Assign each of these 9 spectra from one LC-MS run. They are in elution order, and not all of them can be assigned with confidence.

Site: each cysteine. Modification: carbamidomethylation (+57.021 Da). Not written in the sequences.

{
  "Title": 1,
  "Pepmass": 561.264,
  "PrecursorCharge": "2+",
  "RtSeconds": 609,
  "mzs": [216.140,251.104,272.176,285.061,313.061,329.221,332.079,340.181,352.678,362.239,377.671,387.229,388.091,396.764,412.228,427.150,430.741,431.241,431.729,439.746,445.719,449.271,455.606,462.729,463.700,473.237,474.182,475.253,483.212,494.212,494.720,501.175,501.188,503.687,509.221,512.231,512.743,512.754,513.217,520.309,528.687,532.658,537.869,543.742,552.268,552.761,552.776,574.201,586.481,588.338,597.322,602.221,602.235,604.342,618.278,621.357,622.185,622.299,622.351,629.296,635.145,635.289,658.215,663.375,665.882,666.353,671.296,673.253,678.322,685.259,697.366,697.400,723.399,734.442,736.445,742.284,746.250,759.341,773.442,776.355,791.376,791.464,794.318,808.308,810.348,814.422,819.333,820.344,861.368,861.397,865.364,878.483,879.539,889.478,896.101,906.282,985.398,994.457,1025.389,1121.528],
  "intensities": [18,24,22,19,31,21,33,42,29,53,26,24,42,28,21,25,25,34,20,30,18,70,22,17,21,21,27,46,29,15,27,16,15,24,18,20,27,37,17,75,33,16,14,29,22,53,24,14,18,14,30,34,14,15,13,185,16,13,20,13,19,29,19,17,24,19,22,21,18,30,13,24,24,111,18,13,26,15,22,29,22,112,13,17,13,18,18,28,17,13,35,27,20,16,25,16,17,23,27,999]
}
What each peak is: {"362.239": "y3", "449.271": "y4", "520.309": "y5", "621.357": "y6", "734.442": "y7", "791.464": "y8", "878.483": "y9", "439.746": "y9^2+", "388.091": "b3", "501.175": "b4", "602.221": "b5", "673.253": "b6", "773.442": "y8-H2O", "387.229": "y8-H2O^2+", "430.741": "y9-H2O^2+", "431.241": "y9-NH3^2+", "313.061": "b2-H2O", "742.284": "b7-H2O", "552.268": "prec-H2O^2+", "1121.528": "prec"}
Peptide: Y[+79.9663]SGLTASSKK, 98%
Share of listed intensity explained: 53%

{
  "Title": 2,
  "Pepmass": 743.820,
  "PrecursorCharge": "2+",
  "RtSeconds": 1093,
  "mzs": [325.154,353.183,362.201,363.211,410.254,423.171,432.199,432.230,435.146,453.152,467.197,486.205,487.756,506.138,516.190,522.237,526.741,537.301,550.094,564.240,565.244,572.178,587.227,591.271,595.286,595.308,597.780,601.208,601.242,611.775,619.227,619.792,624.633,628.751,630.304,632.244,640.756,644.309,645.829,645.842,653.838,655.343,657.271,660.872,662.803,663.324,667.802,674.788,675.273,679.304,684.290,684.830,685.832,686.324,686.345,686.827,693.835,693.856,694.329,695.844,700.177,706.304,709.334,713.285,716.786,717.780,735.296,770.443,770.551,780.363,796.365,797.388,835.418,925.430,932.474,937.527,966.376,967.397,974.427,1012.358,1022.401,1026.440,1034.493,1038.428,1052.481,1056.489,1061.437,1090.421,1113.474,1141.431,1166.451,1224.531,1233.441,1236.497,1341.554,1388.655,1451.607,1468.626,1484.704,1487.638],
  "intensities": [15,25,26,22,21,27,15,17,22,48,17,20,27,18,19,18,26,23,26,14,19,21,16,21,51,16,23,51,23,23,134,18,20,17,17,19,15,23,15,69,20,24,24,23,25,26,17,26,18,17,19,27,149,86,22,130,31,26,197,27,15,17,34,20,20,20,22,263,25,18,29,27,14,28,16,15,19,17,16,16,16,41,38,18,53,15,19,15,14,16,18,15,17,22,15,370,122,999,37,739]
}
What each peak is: {"362.201": "y3", "770.443": "y7", "1034.493": "y9", "601.242": "y10^2+", "679.304": "y11^2+", "453.152": "b3", "1012.358": "b8", "630.304": "y11-H3PO4^2+", "435.146": "b3-H2O", "619.227": "b5-H3PO4", "700.177": "b5-NH3"}
Peptide: ERS[+79.9663]PS[+79.9663]PPTIQSK, 90%
Share of listed intensity explained: 12%

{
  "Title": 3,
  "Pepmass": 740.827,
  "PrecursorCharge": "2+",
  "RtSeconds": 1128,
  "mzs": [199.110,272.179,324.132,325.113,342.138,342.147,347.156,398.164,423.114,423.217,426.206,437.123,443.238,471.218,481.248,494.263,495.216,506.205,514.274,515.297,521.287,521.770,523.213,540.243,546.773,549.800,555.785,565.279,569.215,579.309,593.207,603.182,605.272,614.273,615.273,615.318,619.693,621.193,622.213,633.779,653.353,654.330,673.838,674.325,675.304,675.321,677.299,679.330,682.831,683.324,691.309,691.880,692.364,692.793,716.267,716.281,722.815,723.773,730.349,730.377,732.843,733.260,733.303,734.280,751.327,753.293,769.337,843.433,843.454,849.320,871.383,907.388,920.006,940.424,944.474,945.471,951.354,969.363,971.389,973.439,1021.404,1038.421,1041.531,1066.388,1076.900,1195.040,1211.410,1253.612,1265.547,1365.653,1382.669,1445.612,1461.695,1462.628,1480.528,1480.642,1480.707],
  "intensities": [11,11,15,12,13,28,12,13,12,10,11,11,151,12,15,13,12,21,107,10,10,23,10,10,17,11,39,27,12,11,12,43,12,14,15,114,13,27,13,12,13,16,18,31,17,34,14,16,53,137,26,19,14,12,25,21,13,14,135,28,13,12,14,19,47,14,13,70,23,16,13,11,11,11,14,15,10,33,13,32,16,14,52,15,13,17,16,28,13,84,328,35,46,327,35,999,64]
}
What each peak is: {"443.238": "y4", "514.274": "y5", "615.318": "y6", "730.349": "y7", "843.433": "y8", "944.474": "y9", "1041.531": "y10", "1265.547": "y12", "1038.421": "b10", "426.206": "y4-NH3", "555.785": "y11-H3PO4^2+", "342.138": "b4-H3PO4", "540.243": "b6-H3PO4", "621.193": "b6-NH3", "733.303": "b7-H2O", "734.280": "b7-NH3", "940.424": "b10-H3PO4", "1021.404": "b10-NH3", "1480.642": "prec", "945.471": "y9 M+1"}
Peptide: QSGS[+79.9663]PTLDTAPNGR, 98%
Share of listed intensity explained: 45%

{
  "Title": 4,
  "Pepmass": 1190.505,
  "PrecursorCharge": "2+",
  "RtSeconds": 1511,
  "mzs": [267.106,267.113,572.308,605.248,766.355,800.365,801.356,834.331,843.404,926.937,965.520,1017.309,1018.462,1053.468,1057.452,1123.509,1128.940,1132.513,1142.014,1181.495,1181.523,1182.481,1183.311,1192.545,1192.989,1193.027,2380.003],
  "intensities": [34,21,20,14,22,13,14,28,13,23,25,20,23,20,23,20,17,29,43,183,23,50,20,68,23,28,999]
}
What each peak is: {"572.308": "y6", "965.520": "y10", "1132.513": "y11", "834.331": "y16^2+", "1057.452": "y20^2+", "267.106": "b2", "800.365": "b7", "926.937": "y19-H3PO4^2+", "1053.468": "b10-H3PO4", "1181.495": "prec-H2O^2+", "2380.003": "prec"}
Peptide: EHYPVSSPSS[+79.9663]PS[+79.9663]PPAQPGGVSR, 60%; EHYPVSSPS[+79.9663]SPS[+79.9663]PPAQPGGVSR, 20%; EHYPVSS[+79.9663]PSSPS[+79.9663]PPAQPGGVSR, 5%
These differ only in where the modification sits.

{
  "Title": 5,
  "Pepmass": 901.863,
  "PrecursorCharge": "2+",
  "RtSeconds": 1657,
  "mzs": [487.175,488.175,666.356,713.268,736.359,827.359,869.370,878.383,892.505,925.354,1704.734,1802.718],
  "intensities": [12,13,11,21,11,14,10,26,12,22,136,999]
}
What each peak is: {"878.383": "y6", "487.175": "b3", "713.268": "b5", "925.354": "b7", "827.359": "b7-H3PO4", "1802.718": "prec"}
Peptide: YRS[+79.9663]PEPDPY[+79.9663]LSYR, 45%; YRS[+79.9663]PEPDPYLS[+79.9663]YR, 20%; YRS[+79.9663]PEPDPYLSY[+79.9663]R, 20%
These differ only in where the modification sits.

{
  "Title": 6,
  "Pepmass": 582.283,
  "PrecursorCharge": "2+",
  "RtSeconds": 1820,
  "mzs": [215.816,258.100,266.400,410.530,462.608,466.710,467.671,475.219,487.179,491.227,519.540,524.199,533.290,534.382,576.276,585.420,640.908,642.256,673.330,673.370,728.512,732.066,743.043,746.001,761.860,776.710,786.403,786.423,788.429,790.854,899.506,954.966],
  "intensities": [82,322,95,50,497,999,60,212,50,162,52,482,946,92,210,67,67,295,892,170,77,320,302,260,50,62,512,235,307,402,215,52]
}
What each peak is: {"576.276": "y5", "673.330": "y6", "786.423": "y7", "899.506": "y8", "491.227": "b4", "533.290": "prec-H3PO4^2+"}
Peptide: S[+79.9663]PLLPCPATK, 90%
Share of listed intensity explained: 31%

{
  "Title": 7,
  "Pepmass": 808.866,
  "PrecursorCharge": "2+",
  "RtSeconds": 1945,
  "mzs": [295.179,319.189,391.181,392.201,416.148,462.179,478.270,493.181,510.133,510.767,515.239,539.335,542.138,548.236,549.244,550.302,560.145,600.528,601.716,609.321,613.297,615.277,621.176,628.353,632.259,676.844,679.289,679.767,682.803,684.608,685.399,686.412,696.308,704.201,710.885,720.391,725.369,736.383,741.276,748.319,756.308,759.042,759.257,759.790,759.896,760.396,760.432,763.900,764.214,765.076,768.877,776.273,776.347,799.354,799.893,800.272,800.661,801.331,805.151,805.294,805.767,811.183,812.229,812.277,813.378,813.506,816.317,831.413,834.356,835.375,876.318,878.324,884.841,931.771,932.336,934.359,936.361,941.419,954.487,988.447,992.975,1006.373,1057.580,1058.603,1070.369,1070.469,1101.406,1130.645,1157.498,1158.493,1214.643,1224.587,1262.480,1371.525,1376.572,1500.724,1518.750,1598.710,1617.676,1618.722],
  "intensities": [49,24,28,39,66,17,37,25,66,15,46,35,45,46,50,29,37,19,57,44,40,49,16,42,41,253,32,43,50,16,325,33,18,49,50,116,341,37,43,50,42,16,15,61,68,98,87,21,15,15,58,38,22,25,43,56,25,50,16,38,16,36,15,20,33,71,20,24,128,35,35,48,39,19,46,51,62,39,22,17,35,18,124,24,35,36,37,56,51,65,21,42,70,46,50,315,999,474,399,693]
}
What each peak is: {"685.399": "y7", "1057.580": "y10", "1224.587": "y11", "676.844": "y12^2+", "725.369": "y13^2+", "560.145": "b4", "932.336": "b7", "295.179": "b3-H3PO4", "462.179": "b4-H3PO4", "542.138": "b4-H2O", "834.356": "b7-H3PO4", "988.447": "b9-H3PO4"}
Peptide: S[+79.9663]PKS[+79.9663]PFQPGVLGSR, 90%
Share of listed intensity explained: 19%

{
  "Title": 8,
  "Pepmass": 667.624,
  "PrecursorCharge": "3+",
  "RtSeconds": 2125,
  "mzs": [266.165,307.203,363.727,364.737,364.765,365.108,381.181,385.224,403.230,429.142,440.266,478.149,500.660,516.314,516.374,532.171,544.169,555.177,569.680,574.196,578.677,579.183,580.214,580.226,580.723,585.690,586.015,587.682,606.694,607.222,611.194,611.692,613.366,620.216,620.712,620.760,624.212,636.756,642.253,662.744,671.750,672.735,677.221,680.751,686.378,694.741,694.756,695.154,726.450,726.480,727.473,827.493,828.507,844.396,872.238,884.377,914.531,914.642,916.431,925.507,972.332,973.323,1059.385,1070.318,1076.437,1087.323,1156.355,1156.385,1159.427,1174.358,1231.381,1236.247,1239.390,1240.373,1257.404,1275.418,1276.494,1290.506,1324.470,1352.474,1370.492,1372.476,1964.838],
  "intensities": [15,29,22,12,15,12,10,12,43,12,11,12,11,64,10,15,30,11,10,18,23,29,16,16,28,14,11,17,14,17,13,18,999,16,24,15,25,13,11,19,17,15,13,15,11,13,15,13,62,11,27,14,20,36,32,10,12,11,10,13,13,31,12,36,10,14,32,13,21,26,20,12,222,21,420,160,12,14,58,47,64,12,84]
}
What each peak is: {"403.230": "y3", "516.314": "y4", "613.366": "y5", "726.450": "y6", "363.727": "y6^2+", "827.493": "y7", "914.531": "y8", "429.142": "b7^2+", "1087.323": "b9", "544.169": "b9^2+", "1174.358": "b10", "587.682": "b10^2+", "1275.418": "b11", "694.756": "b12^2+", "385.224": "y3-H2O", "884.377": "y15-H2O^2+", "478.149": "b8-NH3^2+", "1070.318": "b9-NH3", "1156.355": "b10-H2O", "578.677": "b10-H2O^2+", "579.183": "b10-NH3^2+", "1257.404": "b11-H2O", "1370.492": "b12-H2O"}
Peptide: SQSSHSY[+79.9663]DDSTLPLIDR, 75%; SQSSHS[+79.9663]YDDSTLPLIDR, 5%; SQS[+79.9663]SHSYDDSTLPLIDR, 5%
These differ only in where the modification sits.

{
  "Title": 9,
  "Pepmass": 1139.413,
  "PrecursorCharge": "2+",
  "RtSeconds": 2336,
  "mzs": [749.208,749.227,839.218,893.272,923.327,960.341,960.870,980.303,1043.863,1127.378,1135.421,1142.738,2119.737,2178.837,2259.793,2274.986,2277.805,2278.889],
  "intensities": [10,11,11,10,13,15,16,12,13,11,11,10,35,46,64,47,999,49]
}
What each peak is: {"923.327": "y6", "960.341": "y14^2+", "2119.737": "y16", "749.227": "b6", "893.272": "b8", "980.303": "b9", "1127.378": "b10", "2277.805": "prec"}
Peptide: SAAEM[+15.9949]Y[+79.9663]GSSFDLDY[+79.9663]DFQR, 90%
Share of listed intensity explained: 80%

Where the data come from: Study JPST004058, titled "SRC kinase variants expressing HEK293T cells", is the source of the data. This one is from Homo sapiens. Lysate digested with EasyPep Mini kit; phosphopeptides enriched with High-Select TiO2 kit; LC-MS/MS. Recorded for this sample: strain: HEK293T; material: cell lysate; extract: TiO2 phosphopeptide enrichment. The proteins were cleaved with trypsin.